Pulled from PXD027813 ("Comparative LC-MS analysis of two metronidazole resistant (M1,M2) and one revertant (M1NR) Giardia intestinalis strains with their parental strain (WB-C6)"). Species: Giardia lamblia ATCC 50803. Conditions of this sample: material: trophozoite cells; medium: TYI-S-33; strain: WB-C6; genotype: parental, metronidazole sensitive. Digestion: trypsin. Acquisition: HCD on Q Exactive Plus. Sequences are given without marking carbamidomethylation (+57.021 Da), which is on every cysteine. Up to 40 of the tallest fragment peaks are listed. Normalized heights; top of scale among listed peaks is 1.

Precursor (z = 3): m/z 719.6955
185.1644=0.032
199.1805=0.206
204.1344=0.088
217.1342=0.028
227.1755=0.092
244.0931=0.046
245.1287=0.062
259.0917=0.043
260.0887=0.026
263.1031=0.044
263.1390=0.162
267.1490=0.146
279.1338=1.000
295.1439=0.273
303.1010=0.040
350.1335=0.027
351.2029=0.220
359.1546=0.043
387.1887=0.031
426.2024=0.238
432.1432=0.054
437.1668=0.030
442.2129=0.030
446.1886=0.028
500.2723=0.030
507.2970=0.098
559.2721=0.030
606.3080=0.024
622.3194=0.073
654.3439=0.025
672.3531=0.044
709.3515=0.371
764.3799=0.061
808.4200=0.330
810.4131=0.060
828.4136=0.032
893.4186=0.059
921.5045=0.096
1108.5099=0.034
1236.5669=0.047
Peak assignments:
y(2) +GK: 204.1344
y(3) +F: 351.2029
y(5) +GV: 507.2970
y(6) +D: 622.3194
y(7) +S: 709.3515
y(8) +V: 808.4200
y(9) +L: 921.5045
b(2) +LI: 227.1755
b(5) +SGE: 500.2723
b(7) +TA: 672.3531
b(11): 1108.5099
b(12) +Q: 1236.5669
b(7)-H2O: 654.3439
b(9)-H2O: 828.4136
a(2): 199.1805
internal DQ: 244.0931
internal SDG: 260.0887
internal FD: 263.1031
internal SFD: 350.1335
internal GETA: 359.1546
internal ISGE: 387.1887
internal SSFD: 437.1668
Proposed peptides: {"LISGETASSFDQLVSDGVFGK": "almost certain"}
Mods: none
Chemical formula: C95H149N23O34
Monoisotopic mass: 2156.0637 Da
Cleavages seen: 11 of 20
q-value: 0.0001
Order taken from the database: S3-E5, T6-A7, S8-D11, G17-V18, G20-K21